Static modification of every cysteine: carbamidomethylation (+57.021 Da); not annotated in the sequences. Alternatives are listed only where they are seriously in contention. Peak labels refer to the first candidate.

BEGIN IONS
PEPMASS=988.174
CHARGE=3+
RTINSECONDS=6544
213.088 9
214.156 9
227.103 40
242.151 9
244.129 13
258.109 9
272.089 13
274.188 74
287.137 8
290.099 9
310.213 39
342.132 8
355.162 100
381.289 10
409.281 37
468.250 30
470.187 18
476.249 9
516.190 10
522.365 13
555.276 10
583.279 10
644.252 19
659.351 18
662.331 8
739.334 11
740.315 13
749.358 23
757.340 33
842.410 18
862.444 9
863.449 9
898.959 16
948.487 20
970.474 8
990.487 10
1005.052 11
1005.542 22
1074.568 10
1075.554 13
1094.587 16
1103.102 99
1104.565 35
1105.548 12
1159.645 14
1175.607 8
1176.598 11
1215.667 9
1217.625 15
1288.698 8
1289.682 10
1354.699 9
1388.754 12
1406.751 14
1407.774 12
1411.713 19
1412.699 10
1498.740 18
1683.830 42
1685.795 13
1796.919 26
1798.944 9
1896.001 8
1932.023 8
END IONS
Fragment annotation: 274.188: y2, 476.249: y4, 662.331: y5, 749.358: y6, 862.444: y7, 990.487: y8, 1104.565: y9, 1217.625: y10, 1354.699: y11, 1411.713: y12, 1498.740: y13, 1683.830: y15, 842.410: y15^2, 1796.919: y16, 898.959: y16^2, 1896.001: y17, 948.487: y17^2, 1005.052: y18^2, 1103.102: y20^2, 1159.645: y21^2, 290.099: b3, 516.190: b5, 644.252: b6, 757.340: b7, 1094.587: y20-NH3^2, 272.089: b3-H2O, 739.334: b7-H2O, 740.315: b7-NH3, 213.088: int. DP, 214.156: int. QL-CO, 227.103: int. PE, 242.151: int. QL, 258.109: int. EQ, 310.213: int. LPV, 342.132: int. DPE, 355.162: int. PEQ, 409.281: int. PVLV, 468.250: int. PEQL, 470.187: int. DPEQ, 522.365: int. PVLVI, 863.449: y7 13C
Peptide candidates:
- SSDPEQLPVLVIGQSGHLNQLSWSDVR picked at isotope +1	90%
Mods: none; Formula: C129H205N37O43; Theoretical neutral mass: 2960.4992 Da; Bond coverage: 19 of 26; Measured neutral mass: 2961.500 Da (M+1 peak)

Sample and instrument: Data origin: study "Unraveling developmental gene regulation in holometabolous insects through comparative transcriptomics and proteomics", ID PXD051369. The specimen is from Bombyx mori. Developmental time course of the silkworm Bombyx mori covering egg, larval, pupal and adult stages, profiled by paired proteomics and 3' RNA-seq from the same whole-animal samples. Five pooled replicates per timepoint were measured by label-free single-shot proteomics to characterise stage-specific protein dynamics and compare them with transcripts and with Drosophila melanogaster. Conditions of this sample: material: whole animal; time: egg, freshly laid (white); stage: egg. The protein sample was treated with trypsin for digestion. Spectra were recorded on Orbitrap Exploris 480 using HCD fragmentation.